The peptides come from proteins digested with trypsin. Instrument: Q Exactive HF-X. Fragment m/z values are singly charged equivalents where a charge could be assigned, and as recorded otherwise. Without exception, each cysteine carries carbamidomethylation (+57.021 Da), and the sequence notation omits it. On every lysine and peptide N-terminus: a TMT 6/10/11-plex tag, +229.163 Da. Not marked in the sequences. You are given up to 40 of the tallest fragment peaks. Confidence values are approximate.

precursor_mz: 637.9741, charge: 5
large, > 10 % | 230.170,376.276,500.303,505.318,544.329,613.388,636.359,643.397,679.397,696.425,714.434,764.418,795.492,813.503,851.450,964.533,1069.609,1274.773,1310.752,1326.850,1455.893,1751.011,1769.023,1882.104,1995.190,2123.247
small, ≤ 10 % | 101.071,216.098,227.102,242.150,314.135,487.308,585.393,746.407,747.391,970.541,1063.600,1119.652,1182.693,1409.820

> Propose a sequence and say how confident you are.
VGNLTVVGKEPESILQVLSQMEK
How sure: secure

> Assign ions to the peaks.
m/z 696.425: b5-H2O
m/z 505.318: y2
m/z 500.303: b3
m/z 636.359: y3
m/z 714.434: b5
m/z 376.276: y1
m/z 851.450: y5
m/z 1455.893: b10
m/z 613.388: b4
m/z 813.503: b6
m/z 230.170: whole tag
m/z 795.492: b6-H2O
m/z 1882.104: b14
m/z 964.533: y6
m/z 1769.023: b13
m/z 764.418: y4
m/z 544.329: internal-GKE
m/z 1995.190: b15
m/z 643.397: internal-VGKE
m/z 1326.850: b9
m/z 2123.247: b16
m/z 1751.011: b13-H2O
m/z 242.150: internal-LQ
m/z 585.393: a4
m/z 227.102: internal-EP
m/z 747.391: y4-NH3
m/z 216.098: internal-SQ
m/z 487.308: y2-H2O
m/z 101.071: imm(Q)
m/z 314.135: internal-PES
m/z 746.407: y4-H2O
m/z 1063.600: y7

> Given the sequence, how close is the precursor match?
The mass error is -0.3 ppm, as the calculated m/z is 637.9743.

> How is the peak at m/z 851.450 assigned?
The signal at m/z 851.450 is annotated y5: the last 5 residues (SQMEK), charge 1+.